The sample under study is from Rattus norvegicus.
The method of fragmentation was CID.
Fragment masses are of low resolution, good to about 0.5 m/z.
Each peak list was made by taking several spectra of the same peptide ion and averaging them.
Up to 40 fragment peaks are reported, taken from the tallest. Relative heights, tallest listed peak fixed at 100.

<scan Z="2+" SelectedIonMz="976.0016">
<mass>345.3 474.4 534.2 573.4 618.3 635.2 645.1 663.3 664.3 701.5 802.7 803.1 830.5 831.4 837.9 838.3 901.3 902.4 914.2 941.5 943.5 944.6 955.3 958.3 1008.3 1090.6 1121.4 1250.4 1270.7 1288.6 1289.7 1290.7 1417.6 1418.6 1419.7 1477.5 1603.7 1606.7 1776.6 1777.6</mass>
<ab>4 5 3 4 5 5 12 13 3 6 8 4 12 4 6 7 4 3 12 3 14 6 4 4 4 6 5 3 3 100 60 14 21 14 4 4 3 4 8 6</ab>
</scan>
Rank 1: LYAWEPTFLEQVEGIR, probability 99%
Modified residues: none
Chemical formula: C92H135N21O26
Share of listed intensity explained: 81%
Bond coverage: 11 of 15
Protein: ATP-binding cassette sub-family C member 3 (Abcc3, O88563)
Position in protein: 501-516
Protein's organism: Rattus norvegicus
Order not fixed by the main ion series: L1-Y2, P6-T7, G14-R16
Assignments: 1288.6 y11 | 1289.7 y11 iso1 | 1417.6 y12 | 1418.6 y12 iso1 | 943.5 y8 | 663.3 b5 | 830.5 y7 | 645.1 y11++ or b5-H2O | 802.7 y13++ | 701.5 y6 | 944.6 y8 iso1 | 1090.6 y9 | 837.9 y14++ | 635.2 a5 | 474.4 y4 | 1121.4 b9 | 345.3 y3 | 831.4 y7 iso1 | 1606.7 b13 | 573.4 y5 | 1477.5 b12 | 1008.3 b8 | 664.3 b5 iso1 | 1250.4 b10 | 534.2 b4 | 1603.7 y13 | 1270.7 y11-H2O